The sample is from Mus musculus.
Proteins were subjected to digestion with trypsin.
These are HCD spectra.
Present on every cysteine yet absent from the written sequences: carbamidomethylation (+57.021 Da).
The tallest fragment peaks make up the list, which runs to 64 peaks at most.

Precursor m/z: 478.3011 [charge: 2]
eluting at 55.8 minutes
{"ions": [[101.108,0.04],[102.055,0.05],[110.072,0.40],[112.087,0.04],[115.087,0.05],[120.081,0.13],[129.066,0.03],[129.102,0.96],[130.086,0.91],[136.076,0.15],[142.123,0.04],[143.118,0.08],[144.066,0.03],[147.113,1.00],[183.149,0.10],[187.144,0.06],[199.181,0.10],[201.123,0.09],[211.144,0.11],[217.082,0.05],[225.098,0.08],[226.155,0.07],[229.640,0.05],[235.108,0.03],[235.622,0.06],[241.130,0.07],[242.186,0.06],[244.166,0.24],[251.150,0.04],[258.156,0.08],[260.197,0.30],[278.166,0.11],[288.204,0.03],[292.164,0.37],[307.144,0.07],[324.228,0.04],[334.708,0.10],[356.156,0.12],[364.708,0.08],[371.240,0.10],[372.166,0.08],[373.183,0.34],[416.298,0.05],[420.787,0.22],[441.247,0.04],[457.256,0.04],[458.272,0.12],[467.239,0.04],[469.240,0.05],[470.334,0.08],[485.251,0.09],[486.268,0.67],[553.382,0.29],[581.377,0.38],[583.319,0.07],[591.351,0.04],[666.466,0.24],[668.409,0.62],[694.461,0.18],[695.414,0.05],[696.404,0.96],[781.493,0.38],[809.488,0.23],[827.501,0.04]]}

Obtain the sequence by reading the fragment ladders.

Precursor at m/z 478.3011 and 2+, hence neutral mass 954.588 Da.

The y-ion series, read from the C-terminus, with a start of 19.018 (water plus a proton):
y1 147.113: +128.095 = K
y2 260.197: +113.084 = L/I
y4 470.334: +210.137 = tentatively L/I + P, order unknown
Subtract the last y ion from the whole peptide (MH+): 485.26 = unidentified residues

b series, reading in from the N-terminus, initial value a proton (1.007):
b2 217.082: +216.075 = tentatively D + T, or E + S, order unknown
b3 373.183: +156.101 = R
b4 486.268: +113.085 = L/I
b5 583.319: +97.051 = P
b6 696.404: +113.085 = L/I
b7 809.488: +113.084 = L/I
Last b ion to whole peptide (MH+, less water): 128.10 = K

Together the steps give [216.075]RLPLLK, with each open stretch written as its mass. Read L as L or I.

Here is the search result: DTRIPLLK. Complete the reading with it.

Gap 216.075 -> DT (216.075)
Whole peptide: calculated 954.586 Da, measured 954.588.

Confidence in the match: confident
Peak annotations:
ion	m/z
imm K	101.108
imm R-NH3	112.087
y1-H2O	129.102
y1-NH3	130.086
y1	147.113
IP-CO internal	183.149
IP internal	211.144
b2	217.082
y2-H2O	242.186
TR internal	258.156
y2	260.197
b5++	292.164
IPL internal	324.228
b3-NH3	356.156
TRI internal	371.240
b3	373.183
y7++	420.787
a4	458.272
b4-NH3	469.240
y4	470.334
b4	486.268
b5	583.319
a6	668.409
b6	696.404
a7	781.493
b7	809.488